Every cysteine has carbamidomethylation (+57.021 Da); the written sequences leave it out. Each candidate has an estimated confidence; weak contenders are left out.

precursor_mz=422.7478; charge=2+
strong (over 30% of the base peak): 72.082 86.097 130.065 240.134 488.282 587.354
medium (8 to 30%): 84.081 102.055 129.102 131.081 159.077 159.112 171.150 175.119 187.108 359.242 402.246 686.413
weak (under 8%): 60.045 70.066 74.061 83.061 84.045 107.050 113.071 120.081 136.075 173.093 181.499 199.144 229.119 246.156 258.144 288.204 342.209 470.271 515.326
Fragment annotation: {"175.12": "y1", "246.16": "y2", "359.24": "y3", "587.35": "y5", "686.41": "y6", "159.08": "b2", "258.14": "b3", "342.21": "y3-NH3", "229.12": "y4-NH3(2+)", "240.13": "b3-H2O", "74.06": "a1", "131.08": "a2", "72.08": "immonium V", "86.10": "immonium L/I"}
Rank 1: TGVIDLAR
Estimated probability: 0.95
Calculated monoisotopic mass: 843.4814 Da | Matched intensity: 60% | Bonds covered: 5 of 7 | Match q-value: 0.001 | Neutral mass: 843.481 Da | Residues whose order the peaks leave open: T1-G2, I4-D5

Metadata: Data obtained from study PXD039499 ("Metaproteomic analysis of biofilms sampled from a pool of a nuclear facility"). Recorded for this sample: organism: biofilm bacterial community (Sphingomonas, Caulobacter, Acidovorax); material: biofilm scraped from pool wall; setting: storage pool for radioactive materials in a nuclear facility. Enzyme used for proteolysis: trypsin. Analysis was carried out on Q Exactive HF.